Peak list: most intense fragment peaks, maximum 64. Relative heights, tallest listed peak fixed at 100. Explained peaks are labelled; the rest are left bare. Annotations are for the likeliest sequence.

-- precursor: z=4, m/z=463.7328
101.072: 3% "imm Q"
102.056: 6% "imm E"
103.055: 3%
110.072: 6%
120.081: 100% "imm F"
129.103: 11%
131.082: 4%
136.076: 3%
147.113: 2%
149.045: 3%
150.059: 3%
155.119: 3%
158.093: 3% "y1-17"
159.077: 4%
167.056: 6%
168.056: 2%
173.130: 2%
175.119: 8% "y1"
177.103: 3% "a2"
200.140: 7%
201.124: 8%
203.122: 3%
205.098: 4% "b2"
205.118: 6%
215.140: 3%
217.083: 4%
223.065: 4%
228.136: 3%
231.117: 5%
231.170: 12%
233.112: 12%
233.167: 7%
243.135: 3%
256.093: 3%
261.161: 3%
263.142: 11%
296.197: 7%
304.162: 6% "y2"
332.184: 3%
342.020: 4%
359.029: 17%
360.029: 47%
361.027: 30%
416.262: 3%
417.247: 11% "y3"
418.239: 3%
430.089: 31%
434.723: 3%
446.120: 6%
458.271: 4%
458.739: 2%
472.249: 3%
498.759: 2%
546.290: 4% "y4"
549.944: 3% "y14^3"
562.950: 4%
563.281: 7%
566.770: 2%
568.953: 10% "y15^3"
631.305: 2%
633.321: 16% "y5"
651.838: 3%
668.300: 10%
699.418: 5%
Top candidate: FGTDEGKKDIQSELER, probability 90%
PTMs: none | Chemical formula: C78H126N22O30 | Matched intensity: 34% | Backbone bonds with an ion: 7 of 15 | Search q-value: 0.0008 | Protein: Ribosomal protein L3 (AXG93_461s1200, A0A176VDP4) | Protein positions: 137-152 | Residues whose order the peaks leave open: T3-Q11

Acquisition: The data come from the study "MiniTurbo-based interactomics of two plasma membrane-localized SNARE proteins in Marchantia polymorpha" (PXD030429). This one is from Marchantia polymorpha. Proteins were subjected to digestion with trypsin. Instrument: Q Exactive (fragmentation by HCD).